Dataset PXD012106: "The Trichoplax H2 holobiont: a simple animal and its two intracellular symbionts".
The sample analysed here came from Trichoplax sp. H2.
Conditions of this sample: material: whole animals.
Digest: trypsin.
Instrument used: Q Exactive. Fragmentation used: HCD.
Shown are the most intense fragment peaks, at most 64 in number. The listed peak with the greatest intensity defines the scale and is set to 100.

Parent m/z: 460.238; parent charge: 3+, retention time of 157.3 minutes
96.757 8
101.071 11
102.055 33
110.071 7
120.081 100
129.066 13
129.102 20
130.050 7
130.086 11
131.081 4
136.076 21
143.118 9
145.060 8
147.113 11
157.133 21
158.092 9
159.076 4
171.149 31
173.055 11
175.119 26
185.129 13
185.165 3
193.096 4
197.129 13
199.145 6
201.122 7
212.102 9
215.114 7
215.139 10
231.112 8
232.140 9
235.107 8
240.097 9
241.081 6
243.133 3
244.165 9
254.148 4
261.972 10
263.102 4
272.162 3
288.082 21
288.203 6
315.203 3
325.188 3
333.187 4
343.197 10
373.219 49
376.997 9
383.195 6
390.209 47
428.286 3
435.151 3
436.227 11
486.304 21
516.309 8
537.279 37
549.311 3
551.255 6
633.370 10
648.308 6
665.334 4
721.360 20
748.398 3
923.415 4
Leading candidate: IASALEEQFGTGR, 99%
Mods: none; Formula: C59H95N17O21; Monoisotopic mass: 1377.6888 Da; Explained intensity: 45%; Bond coverage: 10 of 12; Protein: 40S ribosomal protein S8 (TRIADDRAFT_32098, B3SA16); Position in protein: 160-172; Residues the ladder does not order: I1-A2
Peak annotations:
101.071 Imm-Q
102.055 Imm-E
120.081 Imm-F
157.133 a2
158.092 y1-17
175.119 y1
185.129 b2
215.114 y2-17
232.140 y2
244.165 a3
254.148 b3-18
272.162 b3
315.203 a4
325.188 b4-18
333.187 y3
343.197 b4
390.209 y4
537.279 y5
648.308 y6-17
665.334 y6
923.415 y8